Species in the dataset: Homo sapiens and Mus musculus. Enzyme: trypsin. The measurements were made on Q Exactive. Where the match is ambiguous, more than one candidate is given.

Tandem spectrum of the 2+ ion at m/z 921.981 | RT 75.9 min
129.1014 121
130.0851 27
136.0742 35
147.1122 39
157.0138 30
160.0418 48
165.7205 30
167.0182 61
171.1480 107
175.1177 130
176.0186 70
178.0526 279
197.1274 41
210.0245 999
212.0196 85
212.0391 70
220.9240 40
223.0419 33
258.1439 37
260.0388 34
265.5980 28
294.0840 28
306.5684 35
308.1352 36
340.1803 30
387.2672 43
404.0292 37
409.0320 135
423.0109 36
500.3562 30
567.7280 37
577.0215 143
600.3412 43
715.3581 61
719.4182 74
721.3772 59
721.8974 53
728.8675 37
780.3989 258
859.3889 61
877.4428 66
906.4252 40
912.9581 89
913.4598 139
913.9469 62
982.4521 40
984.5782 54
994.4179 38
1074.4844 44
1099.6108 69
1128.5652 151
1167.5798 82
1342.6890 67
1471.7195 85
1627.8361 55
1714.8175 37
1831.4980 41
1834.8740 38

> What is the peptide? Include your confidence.
1. KSGVENEDQQEVILVR [high, 99%]

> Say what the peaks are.
mz,ion
175.12,y1+
387.27,y3+
500.36,y4+
859.39,b8+
912.96,prec-H2O++
913.46,prec-NH3++
984.58,y8+
1099.61,y9+
1342.69,y11+
1471.72,y12+
1627.84,y14+
1714.82,y15+

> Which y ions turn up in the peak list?
y1, y3, y4, y8, y9, y11, y12, y14 and y15.